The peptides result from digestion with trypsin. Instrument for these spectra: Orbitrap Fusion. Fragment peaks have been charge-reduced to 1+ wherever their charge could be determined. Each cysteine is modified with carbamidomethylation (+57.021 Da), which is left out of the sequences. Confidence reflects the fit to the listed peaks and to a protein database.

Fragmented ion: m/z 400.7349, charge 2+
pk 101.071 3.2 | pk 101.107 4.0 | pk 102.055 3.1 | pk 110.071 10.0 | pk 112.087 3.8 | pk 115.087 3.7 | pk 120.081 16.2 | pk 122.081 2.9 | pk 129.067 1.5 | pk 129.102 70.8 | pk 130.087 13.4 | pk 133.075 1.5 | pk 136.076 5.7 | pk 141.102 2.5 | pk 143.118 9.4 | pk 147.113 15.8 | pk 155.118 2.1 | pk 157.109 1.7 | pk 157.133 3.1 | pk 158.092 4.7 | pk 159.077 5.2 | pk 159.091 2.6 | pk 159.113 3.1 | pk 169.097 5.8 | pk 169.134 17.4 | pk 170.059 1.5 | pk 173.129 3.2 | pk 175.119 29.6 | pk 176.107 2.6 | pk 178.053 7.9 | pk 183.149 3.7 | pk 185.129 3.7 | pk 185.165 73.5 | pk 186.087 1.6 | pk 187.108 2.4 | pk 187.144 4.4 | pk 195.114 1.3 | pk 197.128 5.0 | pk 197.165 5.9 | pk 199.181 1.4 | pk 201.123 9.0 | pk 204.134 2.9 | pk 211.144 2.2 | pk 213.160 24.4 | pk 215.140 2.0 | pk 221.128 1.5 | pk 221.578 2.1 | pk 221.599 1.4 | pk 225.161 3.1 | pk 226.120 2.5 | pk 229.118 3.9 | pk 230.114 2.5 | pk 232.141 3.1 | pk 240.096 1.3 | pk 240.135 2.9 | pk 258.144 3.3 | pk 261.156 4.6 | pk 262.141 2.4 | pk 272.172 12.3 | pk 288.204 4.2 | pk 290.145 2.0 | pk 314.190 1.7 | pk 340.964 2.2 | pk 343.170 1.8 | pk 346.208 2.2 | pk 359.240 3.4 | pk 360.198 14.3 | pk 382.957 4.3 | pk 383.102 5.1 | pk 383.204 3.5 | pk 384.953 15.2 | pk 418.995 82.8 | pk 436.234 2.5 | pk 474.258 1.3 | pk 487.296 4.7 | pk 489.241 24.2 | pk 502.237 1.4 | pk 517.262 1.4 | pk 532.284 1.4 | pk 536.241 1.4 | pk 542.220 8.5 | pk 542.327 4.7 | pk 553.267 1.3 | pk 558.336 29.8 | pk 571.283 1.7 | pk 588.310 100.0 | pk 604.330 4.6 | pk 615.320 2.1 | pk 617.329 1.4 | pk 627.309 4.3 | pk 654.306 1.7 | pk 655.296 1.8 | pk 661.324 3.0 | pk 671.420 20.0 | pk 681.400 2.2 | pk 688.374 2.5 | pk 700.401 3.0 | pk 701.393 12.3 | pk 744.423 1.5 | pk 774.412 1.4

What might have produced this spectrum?
VIVEQGR
How sure: 0.99

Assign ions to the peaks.
175.119,y1
232.141,y2
360.198,y3
489.241,y4
588.310,y5
701.393,y6
213.160,b2
157.109,y1-H2O
158.092,y1-NH3
343.170,y3-NH3
571.283,y5-NH3
185.165,a2
101.071,imm Q
102.055,imm E
112.087,imm R-NH3

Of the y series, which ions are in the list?
y1, y2, y3, y4, y5 and y6.

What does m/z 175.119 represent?
Peak at m/z 175.119, assigned y1: the last residue (R), charge 1+.

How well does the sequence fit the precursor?
Since the calculated m/z is 400.7349, the error works out to +0.1 ppm.